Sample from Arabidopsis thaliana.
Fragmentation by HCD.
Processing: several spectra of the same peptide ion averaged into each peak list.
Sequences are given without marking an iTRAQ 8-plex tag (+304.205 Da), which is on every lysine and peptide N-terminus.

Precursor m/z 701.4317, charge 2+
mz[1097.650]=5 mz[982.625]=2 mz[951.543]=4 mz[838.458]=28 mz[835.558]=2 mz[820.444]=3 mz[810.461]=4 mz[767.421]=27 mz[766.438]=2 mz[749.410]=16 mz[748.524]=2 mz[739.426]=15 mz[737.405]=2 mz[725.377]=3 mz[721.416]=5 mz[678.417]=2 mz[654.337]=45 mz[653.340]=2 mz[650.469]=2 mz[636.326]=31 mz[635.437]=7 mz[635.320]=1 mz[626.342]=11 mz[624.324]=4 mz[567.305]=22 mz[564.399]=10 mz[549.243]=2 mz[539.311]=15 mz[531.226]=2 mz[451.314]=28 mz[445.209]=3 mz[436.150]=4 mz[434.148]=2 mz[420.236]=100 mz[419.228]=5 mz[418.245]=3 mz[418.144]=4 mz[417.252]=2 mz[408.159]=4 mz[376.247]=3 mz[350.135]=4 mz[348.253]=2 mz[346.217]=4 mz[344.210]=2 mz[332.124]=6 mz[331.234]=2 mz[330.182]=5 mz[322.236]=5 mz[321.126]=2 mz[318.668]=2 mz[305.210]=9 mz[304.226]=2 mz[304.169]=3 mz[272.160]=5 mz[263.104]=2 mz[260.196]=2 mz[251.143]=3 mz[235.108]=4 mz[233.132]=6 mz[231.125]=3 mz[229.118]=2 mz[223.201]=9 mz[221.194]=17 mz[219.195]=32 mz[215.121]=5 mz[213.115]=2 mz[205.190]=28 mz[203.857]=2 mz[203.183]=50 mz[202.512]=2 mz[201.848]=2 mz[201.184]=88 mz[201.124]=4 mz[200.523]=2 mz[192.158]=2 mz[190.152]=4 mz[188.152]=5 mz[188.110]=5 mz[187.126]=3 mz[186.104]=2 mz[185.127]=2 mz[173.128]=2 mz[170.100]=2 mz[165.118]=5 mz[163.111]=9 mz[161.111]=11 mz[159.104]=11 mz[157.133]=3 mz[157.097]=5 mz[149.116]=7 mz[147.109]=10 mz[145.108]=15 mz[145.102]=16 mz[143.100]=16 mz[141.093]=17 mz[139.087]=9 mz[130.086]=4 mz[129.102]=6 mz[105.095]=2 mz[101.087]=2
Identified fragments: 272.160: internal-SLA | 305.210: tag ion | 419.228: internal-FSLA | 420.236: b(1) | 451.314: y(1) | 539.311: a(2) | 564.399: y(2) | 567.305: b(2) | 626.342: a(3) | 635.437: y(3) | 636.326: b(3)-H2O | 654.337: b(3) | 739.426: a(4) | 748.524: y(4) | 749.410: b(4)-H2O | 767.421: b(4) | 810.461: a(5) | 820.444: b(5)-H2O | 835.558: y(5) | 838.458: b(5) | 951.543: b(6) | 982.625: y(6)
First choice: DFSLALK 0.99
PTMs: only the fixed ones; Formula: C51[13C]14H108N14[15N]2O17; Monoisotopic mass: 1400.8489 Da; Bonds covered: 6 of 6; Source protein: Oxygen-evolving enhancer protein 3-2, chloroplastic (PSBQ2, Q41932); Organism: Arabidopsis thaliana